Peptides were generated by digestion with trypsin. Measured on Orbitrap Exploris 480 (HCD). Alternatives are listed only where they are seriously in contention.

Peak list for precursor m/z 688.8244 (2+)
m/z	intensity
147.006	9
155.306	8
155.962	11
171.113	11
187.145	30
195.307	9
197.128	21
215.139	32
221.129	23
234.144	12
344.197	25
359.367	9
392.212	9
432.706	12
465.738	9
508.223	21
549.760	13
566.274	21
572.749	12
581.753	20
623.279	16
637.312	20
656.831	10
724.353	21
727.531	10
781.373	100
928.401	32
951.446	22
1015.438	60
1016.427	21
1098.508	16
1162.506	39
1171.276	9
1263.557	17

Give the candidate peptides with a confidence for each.
ITFSM[Oxidation]GSASSSASK
Match confidence: 99%
Not ruled out: none in contention

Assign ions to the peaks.
a2 at 187.145, b2-H2O at 197.128, b2 at 215.139, y2 at 234.144, b3-H2O at 344.197, y4 at 392.212, y11 2+ at 508.223, y12-CH4SO 2+ at 549.760, y6 at 566.274, y12-H2O 2+ at 572.749, y12 2+ at 581.753, y13-H2O 2+ at 623.279, y7 at 637.312, y8 at 724.353, y9 at 781.373, y10 at 928.401, y11 at 1015.438, y12-CH4SO at 1098.508, y12 at 1162.506, y13 at 1263.557